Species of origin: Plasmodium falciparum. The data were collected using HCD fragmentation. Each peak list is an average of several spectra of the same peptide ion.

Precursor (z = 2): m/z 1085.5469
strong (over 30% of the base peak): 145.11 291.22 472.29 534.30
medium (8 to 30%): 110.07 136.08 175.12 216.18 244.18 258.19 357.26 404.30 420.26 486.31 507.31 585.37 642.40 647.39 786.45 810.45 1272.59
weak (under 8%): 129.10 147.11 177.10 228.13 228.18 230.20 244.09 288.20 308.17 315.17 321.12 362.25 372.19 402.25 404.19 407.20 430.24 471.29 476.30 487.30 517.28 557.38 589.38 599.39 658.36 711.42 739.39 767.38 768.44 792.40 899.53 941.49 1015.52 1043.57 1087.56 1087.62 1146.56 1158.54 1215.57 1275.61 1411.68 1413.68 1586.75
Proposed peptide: [iTRAQ4plex]-ILDLC[Carbamidomethyl]HQMNQINEELR [probable, 90%]
Bonds covered: 8 of 15
Protein: Structural maintenance of chromosomes protein 3 homolog (PFD0685c, Q8I1U7)
Location: 890-905
Order not fixed by the main ion series: L2-D3, H6-Q7, N9-E14
What each peak is: 110.07 = imm H, 145.11 = tag ion, 175.12 = y1, 230.20 = a1, 258.19 = b1, 288.20 = y2, 486.31 = b3, 487.30 = b3 isotope, 599.39 = b4, 1015.52 = y8, 1146.56 = y9, 1411.68 = y11